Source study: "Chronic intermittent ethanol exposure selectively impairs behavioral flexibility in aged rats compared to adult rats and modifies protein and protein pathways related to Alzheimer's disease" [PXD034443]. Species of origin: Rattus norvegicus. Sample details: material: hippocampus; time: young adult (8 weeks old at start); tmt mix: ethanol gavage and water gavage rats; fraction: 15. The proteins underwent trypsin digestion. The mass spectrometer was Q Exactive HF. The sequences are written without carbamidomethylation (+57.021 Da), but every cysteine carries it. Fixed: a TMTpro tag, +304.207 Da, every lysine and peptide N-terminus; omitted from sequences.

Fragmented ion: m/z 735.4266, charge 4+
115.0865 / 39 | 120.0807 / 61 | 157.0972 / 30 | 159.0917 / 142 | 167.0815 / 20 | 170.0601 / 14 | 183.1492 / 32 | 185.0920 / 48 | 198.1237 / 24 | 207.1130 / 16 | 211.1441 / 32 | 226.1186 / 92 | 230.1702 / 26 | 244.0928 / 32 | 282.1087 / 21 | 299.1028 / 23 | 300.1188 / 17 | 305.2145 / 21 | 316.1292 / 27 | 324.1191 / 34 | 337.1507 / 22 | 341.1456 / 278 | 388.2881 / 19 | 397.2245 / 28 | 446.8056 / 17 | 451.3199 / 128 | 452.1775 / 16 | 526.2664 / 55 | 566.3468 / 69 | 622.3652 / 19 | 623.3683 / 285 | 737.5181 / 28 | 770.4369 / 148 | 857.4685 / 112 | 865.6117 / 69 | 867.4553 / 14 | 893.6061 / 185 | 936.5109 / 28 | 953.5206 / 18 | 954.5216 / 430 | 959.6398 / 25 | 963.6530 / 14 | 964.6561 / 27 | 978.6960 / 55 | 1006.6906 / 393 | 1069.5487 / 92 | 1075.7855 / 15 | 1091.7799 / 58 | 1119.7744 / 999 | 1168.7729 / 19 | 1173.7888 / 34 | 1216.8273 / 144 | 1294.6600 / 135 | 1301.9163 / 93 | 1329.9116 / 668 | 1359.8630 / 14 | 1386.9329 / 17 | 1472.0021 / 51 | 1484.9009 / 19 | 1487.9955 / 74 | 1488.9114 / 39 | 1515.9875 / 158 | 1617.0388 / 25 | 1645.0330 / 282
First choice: KGVILPIWEPQDPSFGDK
Probability: 99%
Other possibilities: none found
Intensity explained: 91% | Backbone bonds with an ion: 15 of 17 | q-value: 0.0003 | Organism: Rattus norvegicus | Measured neutral mass: 2937.677 Da
Interpreted peaks: 120.08 -> imm F; 157.10 -> int(GV); 159.09 -> imm W; 167.08 -> int(PS-H2O); 183.15 -> int(LP-CO); 185.09 -> int(PS); 198.12 -> int(PQ-CO); 211.14 -> int(LP); 226.12 -> int(PQ); 244.09 -> int(QD); 282.11 -> int(DPS-H2O); 300.12 -> int(DPS); 305.21 -> whole tag; 316.13 -> int(WE); 341.15 -> int(PQD); 397.22 -> int(PIW); 451.32 -> y1; 526.27 -> int(PIWE); 566.35 -> y2; 623.37 -> y3; 737.52 -> b1; 770.44 -> y4; 857.47 -> y5; 865.61 -> a3; 893.61 -> b3; 936.51 -> y6-H2O; 954.52 -> y6; 978.70 -> a4; 1006.69 -> b4; 1069.55 -> y7; 1091.78 -> a5; 1119.77 -> b5; 1216.83 -> b6; 1294.66 -> y9; 1301.92 -> a7; 1329.91 -> b7; 1488.00 -> a8; 1515.99 -> b8; 1617.04 -> a9; 1645.03 -> b9